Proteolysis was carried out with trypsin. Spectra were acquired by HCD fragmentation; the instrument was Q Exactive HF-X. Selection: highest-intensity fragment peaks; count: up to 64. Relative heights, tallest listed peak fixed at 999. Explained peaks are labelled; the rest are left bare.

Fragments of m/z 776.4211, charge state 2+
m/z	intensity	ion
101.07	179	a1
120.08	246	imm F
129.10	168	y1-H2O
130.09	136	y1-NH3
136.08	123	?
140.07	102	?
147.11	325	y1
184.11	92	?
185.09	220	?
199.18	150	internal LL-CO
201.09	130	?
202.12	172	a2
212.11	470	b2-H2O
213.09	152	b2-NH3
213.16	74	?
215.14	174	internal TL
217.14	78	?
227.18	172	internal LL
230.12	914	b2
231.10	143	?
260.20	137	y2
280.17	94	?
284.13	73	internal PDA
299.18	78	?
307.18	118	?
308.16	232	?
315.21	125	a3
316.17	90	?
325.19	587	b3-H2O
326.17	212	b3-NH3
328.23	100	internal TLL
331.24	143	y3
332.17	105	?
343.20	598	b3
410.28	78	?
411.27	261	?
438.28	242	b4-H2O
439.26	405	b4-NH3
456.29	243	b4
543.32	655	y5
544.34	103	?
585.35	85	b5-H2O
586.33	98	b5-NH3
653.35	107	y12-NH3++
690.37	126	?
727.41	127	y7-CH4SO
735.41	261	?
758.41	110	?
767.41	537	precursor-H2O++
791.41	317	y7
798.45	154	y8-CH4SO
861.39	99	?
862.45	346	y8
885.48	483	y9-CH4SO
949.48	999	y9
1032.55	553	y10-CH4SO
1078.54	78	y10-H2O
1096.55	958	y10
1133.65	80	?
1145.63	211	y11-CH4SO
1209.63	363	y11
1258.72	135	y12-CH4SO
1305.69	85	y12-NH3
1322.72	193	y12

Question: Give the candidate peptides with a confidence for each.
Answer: QTLLFSATM[+15.9949]PDAIK
Certainty: secure

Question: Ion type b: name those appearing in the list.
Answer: b2, b3 and b4.

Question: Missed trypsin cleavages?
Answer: None.